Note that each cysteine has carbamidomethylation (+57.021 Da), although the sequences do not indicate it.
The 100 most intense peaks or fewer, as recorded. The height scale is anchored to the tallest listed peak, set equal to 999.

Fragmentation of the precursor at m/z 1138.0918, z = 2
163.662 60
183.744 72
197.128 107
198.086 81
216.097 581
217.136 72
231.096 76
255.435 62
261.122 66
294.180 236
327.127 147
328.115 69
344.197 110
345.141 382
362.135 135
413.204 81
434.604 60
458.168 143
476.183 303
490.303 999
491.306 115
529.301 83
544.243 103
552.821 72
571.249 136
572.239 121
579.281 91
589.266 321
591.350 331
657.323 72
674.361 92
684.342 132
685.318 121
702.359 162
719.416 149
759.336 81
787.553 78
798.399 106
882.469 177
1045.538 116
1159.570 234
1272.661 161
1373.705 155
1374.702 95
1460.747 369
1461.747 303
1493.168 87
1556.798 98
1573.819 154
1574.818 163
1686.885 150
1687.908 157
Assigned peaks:
y2 +FK	294.180
y4 +PV	490.303
y5 +T	591.350
y6 +Q	719.416
y7 +Y	882.469
y8 +Y	1045.538
y9 +N	1159.570
y10 +L	1272.661
y11 +T	1373.705
y12 +S	1460.747
y13 +L	1573.819
y14 +L	1686.885
b2 +NT	216.097
b3 +E	345.141
b4 +M	476.183
b5 +L	589.266
b6 +L	702.359
y13-NH3	1556.798
b2-H2O	198.086
b3-H2O	327.127
b3-NH3	328.115
b4-H2O	458.168
b5-H2O	571.249
b5-NH3	572.239
b6-H2O	684.342
b6-NH3	685.318
b7-NH3	798.399
internal PV	197.128
internal TE	231.096
internal PVF	344.197
internal TEM	362.135
y4 isotope	491.306
y11 isotope	1374.702
y12 isotope	1461.747
y13 isotope	1574.818
Matches:
  NTEMLLLSTLNYYQTPVFK, probability 99%
PTMs: none | Molecular formula: C105H163N23O31S | Theoretical neutral mass: 2274.1606 Da | Precursor mass error: +3.7 ppm | Matched intensity: 84% | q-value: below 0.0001 | Species: Saccharomyces cerevisiae | Order not shown by the fragments: N1-T2, P16-V17, F18-K19

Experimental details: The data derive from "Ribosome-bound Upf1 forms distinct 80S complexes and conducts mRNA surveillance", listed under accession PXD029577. Origin (species): Saccharomyces cerevisiae. Sample details: method: Orbitrap Fusion Lumos, C-terminal FLAG tag dataset. The sample was digested using trypsin.